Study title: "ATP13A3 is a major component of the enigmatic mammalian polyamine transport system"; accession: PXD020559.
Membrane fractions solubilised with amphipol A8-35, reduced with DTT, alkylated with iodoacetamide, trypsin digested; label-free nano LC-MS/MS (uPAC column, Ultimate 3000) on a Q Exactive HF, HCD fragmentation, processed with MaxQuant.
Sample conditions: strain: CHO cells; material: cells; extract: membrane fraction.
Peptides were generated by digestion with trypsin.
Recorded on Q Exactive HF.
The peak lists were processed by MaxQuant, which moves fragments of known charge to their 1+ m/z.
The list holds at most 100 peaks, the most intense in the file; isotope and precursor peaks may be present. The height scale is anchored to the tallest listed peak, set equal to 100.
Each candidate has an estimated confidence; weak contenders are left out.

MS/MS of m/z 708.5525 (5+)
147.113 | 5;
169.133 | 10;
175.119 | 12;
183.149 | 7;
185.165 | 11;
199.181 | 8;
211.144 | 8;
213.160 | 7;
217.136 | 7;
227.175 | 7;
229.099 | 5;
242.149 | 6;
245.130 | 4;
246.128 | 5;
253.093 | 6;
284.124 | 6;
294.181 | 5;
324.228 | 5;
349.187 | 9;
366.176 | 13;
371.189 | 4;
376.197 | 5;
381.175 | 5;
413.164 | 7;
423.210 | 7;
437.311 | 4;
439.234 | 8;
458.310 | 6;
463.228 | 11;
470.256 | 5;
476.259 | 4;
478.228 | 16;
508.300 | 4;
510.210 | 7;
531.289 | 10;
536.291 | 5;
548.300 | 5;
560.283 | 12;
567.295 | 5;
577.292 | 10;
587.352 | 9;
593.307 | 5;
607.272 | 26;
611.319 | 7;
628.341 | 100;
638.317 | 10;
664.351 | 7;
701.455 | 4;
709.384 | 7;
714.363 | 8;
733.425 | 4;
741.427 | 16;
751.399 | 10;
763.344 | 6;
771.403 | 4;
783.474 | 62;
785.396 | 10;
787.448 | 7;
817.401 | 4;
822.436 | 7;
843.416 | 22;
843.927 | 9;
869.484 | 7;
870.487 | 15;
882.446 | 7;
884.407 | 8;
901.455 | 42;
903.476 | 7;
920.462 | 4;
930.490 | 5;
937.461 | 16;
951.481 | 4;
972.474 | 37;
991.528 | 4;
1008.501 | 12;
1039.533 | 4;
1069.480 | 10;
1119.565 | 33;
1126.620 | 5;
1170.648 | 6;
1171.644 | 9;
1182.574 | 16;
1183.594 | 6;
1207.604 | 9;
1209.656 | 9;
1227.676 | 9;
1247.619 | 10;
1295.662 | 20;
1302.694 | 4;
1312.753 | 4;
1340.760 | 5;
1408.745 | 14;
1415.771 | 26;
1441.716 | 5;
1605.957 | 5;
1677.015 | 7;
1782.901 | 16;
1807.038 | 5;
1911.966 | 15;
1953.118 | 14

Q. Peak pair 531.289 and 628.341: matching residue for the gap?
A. Difference 97.052, in line with proline (P) (residue mass 97.053).

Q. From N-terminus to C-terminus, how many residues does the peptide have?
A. It contains 31 residues.

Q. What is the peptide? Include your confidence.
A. DHLPPPGEEPLILMC(+57.02)GPPPMIQFAC(+57.02)LPNLER - 0.99

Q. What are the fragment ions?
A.
ion	m/z
y1	175.119
y4	531.289
y5	628.341
y6	741.427
y7	901.455
y9	1119.565
y10	1247.619
y15	1782.901
y16^2	920.462
y25^2	1441.716
b2	253.093
b3	366.176
b4	463.228
b5	560.283
b7	714.363
b11	1182.574
b12	1295.662
b13	1408.745
y5-NH3	611.319
int PGE	284.124
int PLI	324.228
int PPPG	349.187
int PPGE	381.175
int PGEE	413.164
int PLIL	437.311
int PPMI	439.234
int PPPGE	478.228
int PPPMI	536.291
int PPMIQ	567.295
int PPPGEE	607.272
int PPPMIQ	664.351

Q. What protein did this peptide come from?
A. NADH-cytochrome b5 reductase (H671_2g7251, A0A061IGK9), residues 294 to 324 (shared; other genes: 1).

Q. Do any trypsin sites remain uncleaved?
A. It has none.

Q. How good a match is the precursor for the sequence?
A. Computed m/z 708.5529, giving -0.6 ppm error.

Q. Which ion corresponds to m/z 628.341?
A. Peak at m/z 628.341, assigned y5: the last 5 residues (PNLER), charge 1+.